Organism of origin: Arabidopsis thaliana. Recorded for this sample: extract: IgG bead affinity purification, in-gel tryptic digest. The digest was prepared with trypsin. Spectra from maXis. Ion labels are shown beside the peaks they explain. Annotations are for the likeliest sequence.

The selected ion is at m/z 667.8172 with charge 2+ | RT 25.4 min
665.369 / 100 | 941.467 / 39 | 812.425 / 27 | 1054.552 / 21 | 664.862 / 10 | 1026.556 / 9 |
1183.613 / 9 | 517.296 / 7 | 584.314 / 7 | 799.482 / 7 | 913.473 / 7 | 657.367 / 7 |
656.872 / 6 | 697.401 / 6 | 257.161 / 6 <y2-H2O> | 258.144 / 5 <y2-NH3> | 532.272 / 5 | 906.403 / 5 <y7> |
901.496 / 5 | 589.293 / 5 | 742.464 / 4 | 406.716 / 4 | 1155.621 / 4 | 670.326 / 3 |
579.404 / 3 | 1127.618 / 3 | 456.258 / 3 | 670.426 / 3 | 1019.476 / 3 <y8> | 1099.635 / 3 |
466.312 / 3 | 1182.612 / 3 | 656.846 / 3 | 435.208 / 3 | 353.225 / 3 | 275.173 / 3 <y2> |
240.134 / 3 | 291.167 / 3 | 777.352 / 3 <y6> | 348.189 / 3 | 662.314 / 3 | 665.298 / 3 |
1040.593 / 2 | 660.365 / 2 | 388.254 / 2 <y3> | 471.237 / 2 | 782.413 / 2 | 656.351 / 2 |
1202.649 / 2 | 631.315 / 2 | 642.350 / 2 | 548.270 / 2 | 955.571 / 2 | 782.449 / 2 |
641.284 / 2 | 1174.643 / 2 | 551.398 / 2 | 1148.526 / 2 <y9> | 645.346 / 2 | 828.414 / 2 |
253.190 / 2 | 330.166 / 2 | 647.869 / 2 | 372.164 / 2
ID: VSELENDC[Carbamidomethyl]IQK
Reliability: very likely, 90%
PTMs: carbamidomethylation on C8 | Molecular formula: C54H91N15O22S | Calculated monoisotopic mass: 1333.6184 Da | Explained intensity: 7% | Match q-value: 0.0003 | Measured neutral mass: 1333.620 Da | Order not shown by the fragments: V1-S2, N6-C8, Q10-K11